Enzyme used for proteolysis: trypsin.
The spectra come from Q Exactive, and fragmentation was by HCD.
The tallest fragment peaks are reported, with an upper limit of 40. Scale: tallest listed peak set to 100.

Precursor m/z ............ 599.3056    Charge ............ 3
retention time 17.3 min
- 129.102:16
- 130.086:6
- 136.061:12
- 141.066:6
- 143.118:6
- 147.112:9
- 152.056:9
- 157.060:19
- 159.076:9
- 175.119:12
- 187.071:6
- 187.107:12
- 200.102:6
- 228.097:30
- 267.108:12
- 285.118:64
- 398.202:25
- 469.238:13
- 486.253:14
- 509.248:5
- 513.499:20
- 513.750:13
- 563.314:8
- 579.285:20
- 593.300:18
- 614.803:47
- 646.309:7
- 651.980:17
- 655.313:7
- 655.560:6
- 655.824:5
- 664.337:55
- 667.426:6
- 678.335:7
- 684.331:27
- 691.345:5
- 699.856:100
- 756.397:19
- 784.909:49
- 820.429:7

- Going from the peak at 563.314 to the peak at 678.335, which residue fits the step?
  Gap 115.021: aspartate (D), residue mass 115.027.

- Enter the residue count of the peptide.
  17 amino acid residues.

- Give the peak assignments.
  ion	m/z
y1	175.12
y5	563.31
y6	678.34
y8^2	486.25
y10^2	579.29
y11^2	614.80
y12^2	664.34
y13^2	699.86
y14^2	756.40
y15^2	784.91
y16^2	820.43
b1	157.06
b2	228.10
b3	285.12
b4	398.20
b5	469.24
y12-NH3^2	655.82
y13-NH3^2	691.35
b3-H2O	267.11
a2	200.10
parent-H2O^3	593.30
internal-GE-CO	159.08
internal-GE	187.07

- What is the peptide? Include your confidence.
  [Formyl]-QAGLAVAGEHRDSTLSR (probable, 90%)